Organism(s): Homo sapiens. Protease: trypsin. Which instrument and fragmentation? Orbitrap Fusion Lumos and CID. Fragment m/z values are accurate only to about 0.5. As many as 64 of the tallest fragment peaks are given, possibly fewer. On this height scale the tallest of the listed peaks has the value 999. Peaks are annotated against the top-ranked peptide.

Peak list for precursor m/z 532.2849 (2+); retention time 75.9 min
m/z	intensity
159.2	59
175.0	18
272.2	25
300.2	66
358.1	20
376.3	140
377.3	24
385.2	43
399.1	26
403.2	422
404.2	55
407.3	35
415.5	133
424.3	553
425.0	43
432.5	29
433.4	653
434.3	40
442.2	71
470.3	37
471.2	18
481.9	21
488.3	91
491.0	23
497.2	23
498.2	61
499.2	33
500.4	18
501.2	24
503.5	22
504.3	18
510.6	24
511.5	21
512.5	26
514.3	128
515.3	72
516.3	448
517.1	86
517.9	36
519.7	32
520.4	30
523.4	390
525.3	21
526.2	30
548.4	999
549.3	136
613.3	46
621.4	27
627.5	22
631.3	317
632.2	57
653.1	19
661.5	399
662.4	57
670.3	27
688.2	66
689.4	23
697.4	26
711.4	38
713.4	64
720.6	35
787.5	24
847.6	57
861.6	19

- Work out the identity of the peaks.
  376.3 -> y_1; 433.4 -> y_2; 548.4 -> y_3; 661.5 -> y_4; 847.6 -> y_5; 424.3 -> y_5^2; 403.2 -> b_3; 516.3 -> b_4; 631.3 -> b_5; 688.2 -> b_6; 415.5 -> y_5-H2O^2; 385.2 -> b_3-H2O; 498.2 -> b_4-H2O; 613.3 -> b_5-H2O; 670.3 -> b_6-H2O; 488.3 -> a_4; 523.4 -> precursor-H2O^2; 159.2 -> imm. W; 377.3 -> y_1 M+1; 404.2 -> b_3 M+1; 434.3 -> y_2 M+1; 517.1 -> b_4 M+1; 549.3 -> y_3 M+1; 632.2 -> b_5 M+1; 662.4 -> y_4 M+1; 689.4 -> b_6 M+1

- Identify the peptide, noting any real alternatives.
  1) TDWLDGK(+229.16) 0.99

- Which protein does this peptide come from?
  Peptidyl-prolyl cis-trans isomerase F, mitochondrial (PPIF, P30405), residues 161 to 167 (other genes whose proteins hold it: 1).

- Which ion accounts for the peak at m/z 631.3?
  Peak m/z 631.3 -> b_5: the first 5 residues (TDWLD), charge 1+.

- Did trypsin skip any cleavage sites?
  No, none.

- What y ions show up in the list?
  y1, y2, y3, y4 and y5.